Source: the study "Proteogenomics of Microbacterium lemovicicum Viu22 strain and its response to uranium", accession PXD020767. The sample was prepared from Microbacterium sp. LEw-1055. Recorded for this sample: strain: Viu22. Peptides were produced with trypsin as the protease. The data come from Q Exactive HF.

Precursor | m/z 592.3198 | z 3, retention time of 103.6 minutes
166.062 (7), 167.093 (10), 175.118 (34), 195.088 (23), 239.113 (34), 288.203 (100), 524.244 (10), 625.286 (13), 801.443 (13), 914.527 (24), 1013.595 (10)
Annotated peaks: y1 +R (175.12) | y2 +L (288.20) | y7 (801.44) | y8 +L (914.53) | y9 +V (1013.60) | b2 +TH (239.11) | b6 (625.29)
Peptide: THDSLAHVLDVIADLR [90%]
Mass error: +0.1 ppm
Intensity explained: 82%
Bonds covered: 7 of 15
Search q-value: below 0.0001
Precursor neutral mass: 1773.938 Da
Order not fixed by the main ion series: T1-H2, D3-A6, D10-D14